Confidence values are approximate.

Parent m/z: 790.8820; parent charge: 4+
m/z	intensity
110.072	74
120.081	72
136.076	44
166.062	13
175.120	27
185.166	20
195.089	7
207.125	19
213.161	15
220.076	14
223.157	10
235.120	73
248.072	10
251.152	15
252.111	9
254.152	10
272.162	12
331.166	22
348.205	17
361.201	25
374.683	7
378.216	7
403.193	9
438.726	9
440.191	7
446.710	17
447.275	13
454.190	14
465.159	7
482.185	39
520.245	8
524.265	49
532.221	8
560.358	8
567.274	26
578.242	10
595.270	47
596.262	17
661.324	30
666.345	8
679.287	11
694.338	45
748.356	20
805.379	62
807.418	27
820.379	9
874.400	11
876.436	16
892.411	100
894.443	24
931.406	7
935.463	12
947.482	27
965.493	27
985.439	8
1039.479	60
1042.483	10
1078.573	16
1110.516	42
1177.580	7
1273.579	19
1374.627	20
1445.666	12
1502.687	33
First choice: C(cam)SPHLVLSALLTDNHGATYAFSGSHYWR, 99%
Mass error: +0.1 ppm
Bond coverage: 22 of 27
Organism: Zalophus californianus
Precursor neutral mass: 3159.499 Da
Stretches of unproven order: C1-S2, P3-H4, S8-A9, T12-N14
Annotated peaks: y7 at 892.411 | immonium H at 110.072 | internal PH at 235.120 | immonium F at 120.081 | y6 at 805.379 | y8 at 1039.479 | y3 at 524.265 | b5 at 595.270 | b6 at 694.338 | immonium Y at 136.076 | y9 at 1110.516 | b4 at 482.185 | y13 at 1502.687 | y4 at 661.324 | y1 at 175.120 | b9-H2O at 947.482 | b9 at 965.493 | b7 at 807.418 | a5 at 567.274 | y2 at 361.201 | y4^2+ at 331.166 | internal LV-CO at 185.166 | y11 at 1374.627 | y5 at 748.356 | internal PH-CO at 207.125 | y10 at 1273.579 | y7^2+ at 446.710 | internal PHL at 348.205 | b10 at 1078.573 | internal HL at 251.152 | internal LV at 213.161 | a2 at 220.076 | a4 at 454.190 | internal PHLV at 447.275 | y12 at 1445.666 | internal LSA at 272.162 | y7-H2O at 874.400 | internal LSA-H2O at 254.152 | b2 at 248.072 | internal HL-CO at 223.157 | y14^2+ at 820.379 | internal NH at 252.111 | y6^2+ at 403.193 | b8-H2O^2+ at 438.726 | y17^2+ at 985.439 | a6 at 666.345 | internal PHLVL at 560.358 | y8^2+ at 520.245 | y5^2+ at 374.683 | internal HG at 195.089

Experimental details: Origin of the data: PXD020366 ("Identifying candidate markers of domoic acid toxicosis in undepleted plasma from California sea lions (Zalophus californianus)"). Sample organism: Zalophus californianus. Recorded for this sample: material: plasma, undepleted. Digestion was done with trypsin. The measurements were made on Orbitrap Fusion Lumos.